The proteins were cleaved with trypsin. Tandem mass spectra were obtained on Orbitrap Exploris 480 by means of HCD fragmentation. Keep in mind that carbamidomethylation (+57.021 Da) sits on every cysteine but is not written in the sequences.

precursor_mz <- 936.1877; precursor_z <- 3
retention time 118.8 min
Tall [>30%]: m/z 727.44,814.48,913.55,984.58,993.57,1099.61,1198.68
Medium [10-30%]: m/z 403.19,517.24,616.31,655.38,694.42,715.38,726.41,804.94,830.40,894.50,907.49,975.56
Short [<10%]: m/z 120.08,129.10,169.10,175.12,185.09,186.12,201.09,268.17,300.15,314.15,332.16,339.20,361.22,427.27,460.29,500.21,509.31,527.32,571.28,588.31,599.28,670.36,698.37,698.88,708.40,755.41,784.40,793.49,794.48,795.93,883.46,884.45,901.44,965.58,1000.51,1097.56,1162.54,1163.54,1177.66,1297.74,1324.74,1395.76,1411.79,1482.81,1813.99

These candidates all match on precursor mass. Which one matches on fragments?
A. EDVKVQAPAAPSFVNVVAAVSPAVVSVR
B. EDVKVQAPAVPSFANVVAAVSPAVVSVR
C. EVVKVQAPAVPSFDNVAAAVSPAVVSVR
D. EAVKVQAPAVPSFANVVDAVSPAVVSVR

D fits best. Matched b and y fragment ions: 7 for A, 7 for B, 7 for C and 24 for D.

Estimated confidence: near certain, 99%
Identified fragments:
993.57: b10+
814.48: y8+
1099.61: y11+
1198.68: y12+
727.44: y7+
913.55: y9+
984.58: y10+
616.31: int PSFANV
517.24: int PSFAN
726.41: b7+
804.94: b16++
975.56: b10-H2O+
894.50: b9+
403.19: int PSFA
655.38: b6+
907.49: y18++
361.22: y3+
1411.79: y14+
120.08: immonium F
427.27: int KVQA
527.32: b5+
460.29: y4+
755.41: b15++
1297.74: y13+
708.40: b7-H2O+
314.15: int PSF-H2O
332.16: int PSF
268.17: int PAV
175.12: y1+
1395.76: b14+
169.10: int AP
795.93: b16-H2O++
965.58: a10+
1177.66: b12+
201.09: b2+
185.09: int PS
339.20: int APAV
300.15: b3+
1813.99: y18+